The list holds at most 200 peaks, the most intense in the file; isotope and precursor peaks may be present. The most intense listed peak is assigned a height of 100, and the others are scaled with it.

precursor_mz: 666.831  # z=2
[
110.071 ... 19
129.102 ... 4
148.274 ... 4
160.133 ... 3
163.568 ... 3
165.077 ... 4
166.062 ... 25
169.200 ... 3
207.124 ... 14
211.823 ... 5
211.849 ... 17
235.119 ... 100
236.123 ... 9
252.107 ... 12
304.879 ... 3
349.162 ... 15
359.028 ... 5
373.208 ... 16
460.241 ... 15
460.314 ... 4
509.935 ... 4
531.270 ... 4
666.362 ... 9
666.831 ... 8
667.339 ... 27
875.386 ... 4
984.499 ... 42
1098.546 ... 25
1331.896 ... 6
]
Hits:
- PHNPDQLASPEK: 0.90
Elemental formula: C57H89N17O20
Calculated monoisotopic mass: 1331.6470 Da
Cleavages seen: 5 of 11
Source protein: Leucine--tRNA ligase (leuS, P36430)
Location: 506-517
Species: Bacillus subtilis
Precursor neutral mass: 1331.647 Da
Peptide ends: one end was not made by the enzyme
Residues whose order the peaks leave open: P1-H2, P4-L7, P10-K12
Assigned peaks: b2 = 235.119, y9 = 984.499, y10 = 1098.546, Imm-H = 110.071, y3 = 373.208, b3 = 349.162, y4 = 460.241, a2 = 207.124, internal HN = 252.107, b2 13C = 236.123, prec(2+) = 666.831, y1-18 = 129.102, y5 = 531.270

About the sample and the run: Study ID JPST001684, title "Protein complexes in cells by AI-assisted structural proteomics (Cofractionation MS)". The sample was prepared from Bacillus subtilis subsp. subtilis str. 168. Sample conditions: strain: 168. Protease used: trypsin. Data were collected on Q Exactive.